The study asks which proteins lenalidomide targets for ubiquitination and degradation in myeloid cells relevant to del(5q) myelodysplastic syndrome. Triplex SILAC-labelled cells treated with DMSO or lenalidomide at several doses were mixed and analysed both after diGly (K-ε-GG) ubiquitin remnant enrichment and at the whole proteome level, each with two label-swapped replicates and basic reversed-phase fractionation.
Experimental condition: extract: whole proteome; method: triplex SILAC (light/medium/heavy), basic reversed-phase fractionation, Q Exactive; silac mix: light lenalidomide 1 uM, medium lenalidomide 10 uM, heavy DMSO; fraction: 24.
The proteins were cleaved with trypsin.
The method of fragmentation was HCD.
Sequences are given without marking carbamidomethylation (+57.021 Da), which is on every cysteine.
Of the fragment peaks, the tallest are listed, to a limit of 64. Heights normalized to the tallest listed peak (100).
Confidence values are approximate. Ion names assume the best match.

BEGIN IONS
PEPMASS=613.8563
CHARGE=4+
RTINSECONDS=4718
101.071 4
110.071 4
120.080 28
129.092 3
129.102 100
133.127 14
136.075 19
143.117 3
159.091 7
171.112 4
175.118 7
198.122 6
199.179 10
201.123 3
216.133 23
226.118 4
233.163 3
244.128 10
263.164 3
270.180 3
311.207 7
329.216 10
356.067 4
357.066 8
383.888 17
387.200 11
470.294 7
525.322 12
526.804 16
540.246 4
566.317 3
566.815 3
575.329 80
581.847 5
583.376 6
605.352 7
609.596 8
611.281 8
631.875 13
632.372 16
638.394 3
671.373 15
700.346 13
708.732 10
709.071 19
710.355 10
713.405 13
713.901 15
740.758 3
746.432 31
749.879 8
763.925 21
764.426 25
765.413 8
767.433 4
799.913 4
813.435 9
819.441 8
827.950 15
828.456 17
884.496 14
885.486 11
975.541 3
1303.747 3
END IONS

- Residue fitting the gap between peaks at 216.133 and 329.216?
  With a residue mass of 113.084, leucine or isoleucine (L/I) matches the gap of 113.083.

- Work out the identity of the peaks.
  - y10++, 575.33
- y19+++, 746.43
- y13++ iso1, 764.43
- b2+, 216.13
- y13++, 763.93
- y18+++ iso1, 709.07
- imm. Y, 136.08
- y10+++, 383.89
- y14++ iso1, 828.46
- y11++ iso1, 632.37
- y9++, 526.80
- y14++, 827.95
- y12++ iso1, 713.90
- y15++, 884.50
- y11++, 631.88
- y12++, 713.41
- y4+, 525.32
- b3+, 329.22
- y18+++, 708.73
- internal DK, 244.13
- y14-NH3++, 819.44
- parent-NH3++++, 609.60
- y1+, 175.12
- internal KLLD, 470.29
- b3-H2O+, 311.21
- b2-H2O+, 198.12
- imm. Q, 101.07
- y10-NH3++, 566.82
- b11+, 1303.75
- y10-H2O++, 566.32
- y4++, 263.16

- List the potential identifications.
  SKLLDKLQTYLPPSVMLPPRR (prob. 0.99)